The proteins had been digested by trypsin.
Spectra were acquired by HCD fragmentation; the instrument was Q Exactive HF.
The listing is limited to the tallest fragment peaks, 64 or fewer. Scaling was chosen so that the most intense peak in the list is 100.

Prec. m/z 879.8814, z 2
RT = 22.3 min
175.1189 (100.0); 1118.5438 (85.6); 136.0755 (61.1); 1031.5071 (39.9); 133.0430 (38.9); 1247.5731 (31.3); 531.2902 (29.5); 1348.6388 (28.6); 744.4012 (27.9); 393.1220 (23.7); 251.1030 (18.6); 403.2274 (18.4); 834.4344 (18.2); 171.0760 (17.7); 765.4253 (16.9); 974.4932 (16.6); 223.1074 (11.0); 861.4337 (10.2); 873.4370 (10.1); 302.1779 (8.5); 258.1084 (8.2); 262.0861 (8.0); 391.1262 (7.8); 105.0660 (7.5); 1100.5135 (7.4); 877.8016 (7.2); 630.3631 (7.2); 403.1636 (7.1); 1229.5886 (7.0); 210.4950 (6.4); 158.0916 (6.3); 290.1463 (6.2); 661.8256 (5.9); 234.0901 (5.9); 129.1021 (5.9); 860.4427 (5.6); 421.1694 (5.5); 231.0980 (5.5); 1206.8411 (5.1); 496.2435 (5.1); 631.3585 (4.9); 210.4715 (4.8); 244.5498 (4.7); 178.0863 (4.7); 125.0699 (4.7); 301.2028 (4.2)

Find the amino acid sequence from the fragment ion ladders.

Precursor at m/z 879.8814 and 2+, hence neutral mass 1757.748 Da.

y fragments, read from the C-terminus, starting with one water and one proton (19.018):
y1 175.1189: +156.1011 = R
y2 290.1463: +115.0274 = D
y3 403.2274: +113.0811 = L/I
y4 531.2902: +128.0628 = Q
y5 630.3631: +99.0729 = V
y6 744.4012: +114.0381 = N
y7 873.4370: +129.0358 = E
y8 974.4932: +101.0562 = T
y9 1031.5071: +57.0139 = G
y10 1118.5438: +87.0367 = S
y11 1247.5731: +129.0293 = E
y12 1348.6388: +101.0657 = T
Spacing between the final y ion and MH+: 410.12 = a gap, not read here

Combined: [410.12]TESGTENVQLDR. These steps give only the mass of each gap. L stands for leucine or isoleucine, which have the same mass.

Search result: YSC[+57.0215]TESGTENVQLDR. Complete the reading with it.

410.12 Da is YSC[+57.0215], whose residues add up to 410.126.
Its calculated mass is 1757.753 Da, and the precursor gives 1757.748.

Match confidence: very strong
Ions assigned: Imm-C(cam) (133.0430), Imm-Y (136.0755), y1-17 (158.0916), y1 (175.1189), a2 (223.1074), internal TE (231.0980), internal C[+57.0215]T-28 (234.0901), b2 (251.1030), internal C[+57.0215]T (262.0861), y2 (290.1463), internal C[+57.0215]TE (391.1262), b3-18 (393.1220), y3 (403.2274), y4 (531.2902), y5 (630.3631), y6 (744.4012), y7 (873.4370), y8 (974.4932), y9 (1031.5071), y10 (1118.5438), y11-18 (1229.5886), y11 (1247.5731), y12 (1348.6388)